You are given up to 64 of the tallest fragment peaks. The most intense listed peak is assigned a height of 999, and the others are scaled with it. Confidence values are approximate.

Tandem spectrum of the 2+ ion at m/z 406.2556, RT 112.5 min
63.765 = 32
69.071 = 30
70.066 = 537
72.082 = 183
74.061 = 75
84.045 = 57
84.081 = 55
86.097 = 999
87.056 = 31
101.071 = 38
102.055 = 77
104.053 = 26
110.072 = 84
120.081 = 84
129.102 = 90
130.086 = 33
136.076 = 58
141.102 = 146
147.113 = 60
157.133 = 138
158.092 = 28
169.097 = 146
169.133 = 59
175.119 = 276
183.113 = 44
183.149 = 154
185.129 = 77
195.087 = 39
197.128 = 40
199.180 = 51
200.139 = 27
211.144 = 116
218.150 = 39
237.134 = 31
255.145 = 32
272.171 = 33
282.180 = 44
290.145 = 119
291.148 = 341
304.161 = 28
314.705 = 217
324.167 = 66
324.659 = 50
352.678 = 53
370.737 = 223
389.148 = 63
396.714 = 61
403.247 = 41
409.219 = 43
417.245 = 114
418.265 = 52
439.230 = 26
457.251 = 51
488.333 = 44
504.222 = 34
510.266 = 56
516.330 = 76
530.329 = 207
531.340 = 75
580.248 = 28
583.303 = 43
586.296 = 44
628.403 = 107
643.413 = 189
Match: APLILER
How sure: confident
PTMs: none | Elemental formula: C37H66N10O10 | Monoisotopic mass: 810.4963 Da | Precursor error: +0.4 ppm | Cleavages seen: 6 of 6 | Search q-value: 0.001 | Residues whose order the peaks leave open: none
Ions assigned:
63.765 = 32 [none]
69.071 = 30 [none]
70.066 = 537 [imm P]
72.082 = 183 [none]
74.061 = 75 [none]
84.045 = 57 [imm E-H2O]
84.081 = 55 [none]
86.097 = 999 [imm L/I]
87.056 = 31 [none]
101.071 = 38 [none]
102.055 = 77 [imm E]
104.053 = 26 [none]
110.072 = 84 [none]
120.081 = 84 [none]
129.102 = 90 [none]
130.086 = 33 [none]
136.076 = 58 [none]
141.102 = 146 [a2]
147.113 = 60 [none]
157.133 = 138 [none]
158.092 = 28 [y1-NH3]
169.097 = 146 [b2]
169.133 = 59 [none]
175.119 = 276 [y1]
183.113 = 44 [none]
183.149 = 154 [internal PL-CO]
185.129 = 77 [none]
195.087 = 39 [none]
197.128 = 40 [none]
199.180 = 51 [none]
200.139 = 27 [none]
211.144 = 116 [internal PL]
218.150 = 39 [none]
237.134 = 31 [none]
255.145 = 32 [none]
272.171 = 33 [none]
282.180 = 44 [b3]
290.145 = 119 [none]
291.148 = 341 [none]
304.161 = 28 [y2]
314.705 = 217 [none]
324.167 = 66 [none]
324.659 = 50 [none]
352.678 = 53 [none]
370.737 = 223 [y6²⁺]
389.148 = 63 [none]
396.714 = 61 [none]
403.247 = 41 [none]
409.219 = 43 [none]
417.245 = 114 [y3]
418.265 = 52 [none]
439.230 = 26 [none]
457.251 = 51 [none]
488.333 = 44 [none]
504.222 = 34 [none]
510.266 = 56 [none]
516.330 = 76 [none]
530.329 = 207 [y4]
531.340 = 75 [none]
580.248 = 28 [none]
583.303 = 43 [none]
586.296 = 44 [none]
628.403 = 107 [none]
643.413 = 189 [y5]

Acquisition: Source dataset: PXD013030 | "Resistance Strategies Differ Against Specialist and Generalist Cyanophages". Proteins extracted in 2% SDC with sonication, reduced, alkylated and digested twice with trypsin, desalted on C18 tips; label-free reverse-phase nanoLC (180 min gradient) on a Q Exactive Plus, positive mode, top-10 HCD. The sample: organism: Synechococcus; treatment: cyanophage infection. The sample was digested using trypsin. Fragmented using HCD.